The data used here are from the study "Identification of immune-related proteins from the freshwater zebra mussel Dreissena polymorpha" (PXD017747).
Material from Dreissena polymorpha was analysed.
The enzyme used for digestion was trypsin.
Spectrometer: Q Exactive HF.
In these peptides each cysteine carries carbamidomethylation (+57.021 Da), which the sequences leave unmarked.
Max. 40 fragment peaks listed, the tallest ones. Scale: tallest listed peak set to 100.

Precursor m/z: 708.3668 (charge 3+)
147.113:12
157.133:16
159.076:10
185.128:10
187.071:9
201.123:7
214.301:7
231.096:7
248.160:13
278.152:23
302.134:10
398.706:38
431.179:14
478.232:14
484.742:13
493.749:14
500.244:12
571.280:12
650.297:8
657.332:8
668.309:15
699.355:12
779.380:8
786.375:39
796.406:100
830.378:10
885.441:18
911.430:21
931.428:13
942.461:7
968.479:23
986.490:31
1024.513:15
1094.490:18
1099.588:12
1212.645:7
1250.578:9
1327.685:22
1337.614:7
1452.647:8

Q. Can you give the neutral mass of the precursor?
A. With 1.00728 as the proton mass, (m/z − 1.00728) × 3 = 2122.079 Da.

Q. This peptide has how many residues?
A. 20 residues in total.

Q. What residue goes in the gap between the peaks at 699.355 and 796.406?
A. Observed 97.051, residue mass 97.053, matched to proline (P).

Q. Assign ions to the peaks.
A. y1 at 147.113, a2 at 159.076, b2 at 187.071, internal-TV at 201.123, y4²⁺ at 278.152, y7²⁺ at 398.706, b10-H2O²⁺ at 484.742, b10²⁺ at 493.749, internal-PSGHRD at 650.297, b7 at 657.332, y6 at 699.355, y7-NH3 at 779.380, b8 at 786.375, y7 at 796.406, b9 at 885.441, y8 at 911.430, b10-H2O at 968.479, b10 at 986.490, y9 at 1024.513, b12 at 1212.645, b13 at 1327.685

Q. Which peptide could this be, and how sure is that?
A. {"DAGRGTVEVTILDPSGHRDK": 0.99}

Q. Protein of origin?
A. Uncharacterized protein (DPMN_118122, A0A9D4JN80), residues 183 to 202.

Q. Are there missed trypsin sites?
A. Cleavage did not occur after R4 and R18; the total is 2.

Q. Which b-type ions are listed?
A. b2, b7, b8, b9, b10, b12 and b13.

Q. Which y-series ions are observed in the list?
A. y1, y4, y6, y7, y8 and y9.